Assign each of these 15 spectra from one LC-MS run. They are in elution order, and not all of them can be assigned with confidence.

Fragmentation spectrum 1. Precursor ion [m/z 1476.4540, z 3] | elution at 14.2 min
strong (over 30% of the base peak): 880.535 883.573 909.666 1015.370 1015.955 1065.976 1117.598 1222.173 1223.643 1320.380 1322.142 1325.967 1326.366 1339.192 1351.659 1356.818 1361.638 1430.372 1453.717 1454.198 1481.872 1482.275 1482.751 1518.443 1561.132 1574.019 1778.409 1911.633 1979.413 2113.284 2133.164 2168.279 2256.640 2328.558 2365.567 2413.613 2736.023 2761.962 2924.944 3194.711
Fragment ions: no assignments
Sequences that fit: no confident match

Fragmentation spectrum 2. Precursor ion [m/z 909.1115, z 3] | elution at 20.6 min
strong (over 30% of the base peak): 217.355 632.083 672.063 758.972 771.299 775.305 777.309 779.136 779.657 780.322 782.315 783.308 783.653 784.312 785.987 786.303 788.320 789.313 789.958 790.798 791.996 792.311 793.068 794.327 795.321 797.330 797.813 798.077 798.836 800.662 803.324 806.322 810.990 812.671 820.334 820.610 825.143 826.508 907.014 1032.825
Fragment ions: no assignments
Sequences that fit: unidentified

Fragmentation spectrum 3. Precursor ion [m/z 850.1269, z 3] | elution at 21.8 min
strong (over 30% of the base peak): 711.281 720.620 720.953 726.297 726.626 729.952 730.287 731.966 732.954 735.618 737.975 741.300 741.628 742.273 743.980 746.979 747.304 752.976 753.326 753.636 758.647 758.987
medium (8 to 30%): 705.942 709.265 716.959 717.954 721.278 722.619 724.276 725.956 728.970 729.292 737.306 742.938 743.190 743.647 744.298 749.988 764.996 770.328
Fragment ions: no assignments
Sequences that fit: unknown

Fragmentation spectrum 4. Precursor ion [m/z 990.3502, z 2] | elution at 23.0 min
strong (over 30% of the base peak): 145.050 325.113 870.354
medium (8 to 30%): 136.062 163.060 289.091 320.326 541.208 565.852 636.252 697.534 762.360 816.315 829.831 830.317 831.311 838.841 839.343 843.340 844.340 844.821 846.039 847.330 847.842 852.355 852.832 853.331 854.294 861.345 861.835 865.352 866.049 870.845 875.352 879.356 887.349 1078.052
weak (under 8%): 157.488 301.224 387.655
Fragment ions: no assignments
Sequences that fit: no confident match

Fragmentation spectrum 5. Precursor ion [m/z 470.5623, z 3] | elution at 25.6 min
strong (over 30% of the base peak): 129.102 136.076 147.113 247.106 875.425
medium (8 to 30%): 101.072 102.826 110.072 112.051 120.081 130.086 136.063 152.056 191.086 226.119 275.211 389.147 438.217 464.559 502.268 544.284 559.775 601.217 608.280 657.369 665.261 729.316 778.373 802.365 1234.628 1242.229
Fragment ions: a(1) (101.072), y(1)-18 (129.102), y(1)-17 (130.086), imm(Y) (136.076), y(1) (147.113), y(2) (275.211), b(3)-18 (389.147), y(7)(2+) (438.217), prec-18(3+) (464.559), y(8)(2+) (502.268), y(9)(2+) (559.775), PEDQMK internal (729.316), y(6) (778.373), y(7) (875.425)
Sequences that fit: {"QYDKPEDQMKK": 0.99}
Calculated mass: 1408.6657 Da | Bond coverage: 6 of 10

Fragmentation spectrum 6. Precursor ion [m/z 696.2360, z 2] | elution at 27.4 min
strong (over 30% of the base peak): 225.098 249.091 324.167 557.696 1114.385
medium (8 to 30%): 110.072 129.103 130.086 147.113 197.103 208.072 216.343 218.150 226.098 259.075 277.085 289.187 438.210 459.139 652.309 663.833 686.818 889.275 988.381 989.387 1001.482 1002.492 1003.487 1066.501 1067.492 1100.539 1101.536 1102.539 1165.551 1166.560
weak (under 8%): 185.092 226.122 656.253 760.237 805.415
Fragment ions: no assignments
Sequences that fit: no reliable match

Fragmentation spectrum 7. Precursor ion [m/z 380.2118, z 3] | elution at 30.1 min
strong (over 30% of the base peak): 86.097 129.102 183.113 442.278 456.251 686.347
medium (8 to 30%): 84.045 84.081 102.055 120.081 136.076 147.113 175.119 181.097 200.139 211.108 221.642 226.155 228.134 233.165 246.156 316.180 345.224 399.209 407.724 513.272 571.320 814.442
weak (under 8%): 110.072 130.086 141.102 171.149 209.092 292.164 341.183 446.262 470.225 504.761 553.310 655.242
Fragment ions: no assignments
Sequences that fit: no reliable match

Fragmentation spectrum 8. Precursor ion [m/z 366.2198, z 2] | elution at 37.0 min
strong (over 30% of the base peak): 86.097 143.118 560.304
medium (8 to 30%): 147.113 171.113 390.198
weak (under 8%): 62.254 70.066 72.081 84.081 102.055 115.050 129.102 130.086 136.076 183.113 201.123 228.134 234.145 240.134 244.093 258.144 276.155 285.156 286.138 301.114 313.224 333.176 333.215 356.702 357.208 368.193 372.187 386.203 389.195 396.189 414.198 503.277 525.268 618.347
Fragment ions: imm(V) (72.081), imm(K-17) (84.081), imm(L/I) (86.097), y(1)-18 (129.102), y(1)-17 (130.086), y(1) (147.113), a(2) (201.123), y(2) (234.145), a(3) (258.144), b(3) (286.138), y(3) (333.215), y(6) (618.347)
Sequences that fit: {"LDGLVSK": 0.80}

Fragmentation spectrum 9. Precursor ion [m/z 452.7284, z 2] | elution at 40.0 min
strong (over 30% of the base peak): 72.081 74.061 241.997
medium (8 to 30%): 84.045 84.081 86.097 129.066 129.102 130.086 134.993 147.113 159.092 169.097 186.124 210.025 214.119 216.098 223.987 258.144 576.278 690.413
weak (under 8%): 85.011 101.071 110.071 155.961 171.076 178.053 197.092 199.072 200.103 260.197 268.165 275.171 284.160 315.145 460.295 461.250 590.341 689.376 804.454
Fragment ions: a(1) (74.061), imm(Q-17) (84.045), imm(K-17) (84.081), imm(L/I) (86.097), imm(Q) (101.071), y(1)-18 (129.102), y(1)-17 (130.086), y(1) (147.113), imm(W) (159.092), b(2)-17 (199.072), b(2) (216.098), y(2)-17 (258.144), y(2) (275.171), y(3) (461.250), y(4) (576.278)
Sequences that fit: {"TNIDWQK": 0.95}
Calculated mass: 903.4450 Da | Bond coverage: 5 of 6

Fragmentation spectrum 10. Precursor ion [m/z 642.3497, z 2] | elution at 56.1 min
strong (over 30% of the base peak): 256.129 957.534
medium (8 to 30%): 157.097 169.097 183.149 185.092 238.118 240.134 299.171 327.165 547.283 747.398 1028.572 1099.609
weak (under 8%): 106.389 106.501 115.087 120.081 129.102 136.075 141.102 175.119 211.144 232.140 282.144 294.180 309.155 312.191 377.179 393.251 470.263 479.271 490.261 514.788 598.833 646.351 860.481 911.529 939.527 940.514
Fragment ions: a(2) (157.097), y(1) (175.119), b(2) (185.092), y(10)(2+) (598.833), y(9) (1099.609)
Sequences that fit: {"SPNRLGNVRDR": 0.45}

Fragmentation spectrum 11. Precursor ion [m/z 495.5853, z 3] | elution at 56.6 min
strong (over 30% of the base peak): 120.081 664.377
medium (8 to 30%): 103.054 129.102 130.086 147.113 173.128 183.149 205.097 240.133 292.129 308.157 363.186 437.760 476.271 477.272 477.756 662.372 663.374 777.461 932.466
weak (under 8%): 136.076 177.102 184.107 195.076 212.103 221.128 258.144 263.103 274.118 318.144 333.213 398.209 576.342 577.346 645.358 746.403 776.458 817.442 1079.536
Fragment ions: no assignments
Sequences that fit: unidentified

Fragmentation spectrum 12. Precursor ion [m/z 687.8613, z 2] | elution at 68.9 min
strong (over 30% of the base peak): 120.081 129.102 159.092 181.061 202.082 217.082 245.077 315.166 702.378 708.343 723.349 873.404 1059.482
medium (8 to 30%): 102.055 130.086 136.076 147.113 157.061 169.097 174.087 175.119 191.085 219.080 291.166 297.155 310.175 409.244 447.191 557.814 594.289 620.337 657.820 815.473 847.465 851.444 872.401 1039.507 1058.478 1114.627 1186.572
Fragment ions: y(1)-18 (129.102), y(1)-17 (130.086), y(1) (147.113), a(2) (191.085), b(2) (219.080), b(4) (447.191), y(7) (702.378)
Sequences that fit: {"SMLDLIPSGSVQK": 0.80}
Likely co-fragmented peptide: DEETGLTGAFGMKPGFMSGK, charge 3, m/z 687.32; its peaks: b(2) (245.077), y(3) (291.166), y(7) (723.349), y(8) (851.444), y(10) (1039.507), y(11) (1186.572)

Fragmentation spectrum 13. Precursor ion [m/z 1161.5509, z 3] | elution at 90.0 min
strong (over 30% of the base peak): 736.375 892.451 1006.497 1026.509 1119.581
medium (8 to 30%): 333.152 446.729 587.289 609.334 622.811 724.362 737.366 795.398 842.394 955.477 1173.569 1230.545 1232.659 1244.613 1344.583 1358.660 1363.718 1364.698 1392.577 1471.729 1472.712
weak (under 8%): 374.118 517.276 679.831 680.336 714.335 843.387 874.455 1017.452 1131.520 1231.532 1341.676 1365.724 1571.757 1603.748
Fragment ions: no assignments
Sequences that fit: unidentified

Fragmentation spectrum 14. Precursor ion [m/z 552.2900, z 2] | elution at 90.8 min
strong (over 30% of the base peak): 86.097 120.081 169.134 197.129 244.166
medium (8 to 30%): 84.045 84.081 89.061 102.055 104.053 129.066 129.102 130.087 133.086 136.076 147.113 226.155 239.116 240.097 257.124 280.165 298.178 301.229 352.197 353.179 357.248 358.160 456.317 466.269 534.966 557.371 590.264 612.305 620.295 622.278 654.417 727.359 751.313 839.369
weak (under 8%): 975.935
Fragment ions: no assignments
Sequences that fit: not identified

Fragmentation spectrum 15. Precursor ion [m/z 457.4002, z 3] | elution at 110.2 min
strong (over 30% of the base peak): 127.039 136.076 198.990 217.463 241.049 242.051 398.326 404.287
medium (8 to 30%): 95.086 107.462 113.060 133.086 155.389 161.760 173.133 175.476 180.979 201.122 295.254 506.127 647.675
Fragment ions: no assignments
Sequences that fit: unknown

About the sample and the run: Taxonomy: Segatella baroniae B14. Recorded for this sample: strain: B14; material: cells; medium: M2-B. Proteolysis: trypsin. Mass spectrometer Q Exactive HF, fragmentation HCD.